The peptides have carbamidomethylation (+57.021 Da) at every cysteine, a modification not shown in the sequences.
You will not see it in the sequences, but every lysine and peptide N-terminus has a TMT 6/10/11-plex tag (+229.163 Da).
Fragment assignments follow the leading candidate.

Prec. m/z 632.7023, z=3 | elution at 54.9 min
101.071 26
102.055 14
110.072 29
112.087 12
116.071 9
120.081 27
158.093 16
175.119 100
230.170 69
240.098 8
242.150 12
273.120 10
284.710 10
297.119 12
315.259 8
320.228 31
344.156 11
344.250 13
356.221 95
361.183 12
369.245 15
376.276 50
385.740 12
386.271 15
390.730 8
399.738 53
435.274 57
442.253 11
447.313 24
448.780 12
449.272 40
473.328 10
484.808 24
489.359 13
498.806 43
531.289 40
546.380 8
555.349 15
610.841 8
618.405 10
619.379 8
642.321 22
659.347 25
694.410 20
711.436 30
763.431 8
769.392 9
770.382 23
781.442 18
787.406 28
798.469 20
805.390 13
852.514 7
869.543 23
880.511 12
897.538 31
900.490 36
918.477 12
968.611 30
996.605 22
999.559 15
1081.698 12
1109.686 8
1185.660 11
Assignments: y1 175.119, b4++ 356.221, intact tag 230.170, b5++ 399.738, b7++ 498.806, y5 531.289, b6++ 449.272, y8 900.490, b6 897.538, b4 711.436, a7 968.611, y7 787.406, Q immonium 101.071, y6 659.347, y7-NH3 770.382, a6 869.543, y6-NH3 642.321, b7 996.605, b4-NH3 694.410, b5 798.469, b5-NH3 781.442, y1-NH3 158.093, b1 386.271, b8++ 555.349, y9 999.559, R-NH3 immonium 112.087, y3 361.183, b6-NH3 880.511, internal LQ 242.150, a8 1081.698, y11 1185.660, y3-NH3 344.156, y2-NH3 273.120, y7-H2O 769.392, b9++ 619.379, b8 1109.686, b5-H2O++ 390.730
Candidate: RPLDSVVLQQGLADR, secure
Elemental formula: C79[13C]4H143N24[15N]O25
Monoisotopic mass: 1895.0791 Da
Share of listed intensity explained: 68%
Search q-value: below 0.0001
Order not shown by the fragments: P2-D4, G11-L12, A13-D14

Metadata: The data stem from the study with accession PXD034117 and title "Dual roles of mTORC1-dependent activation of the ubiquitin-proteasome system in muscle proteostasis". Sampled organism(s): Mus musculus. Sample conditions: material: skeletal muscle. The proteins were cleaved with trypsin. Spectrometer: Q Exactive HF.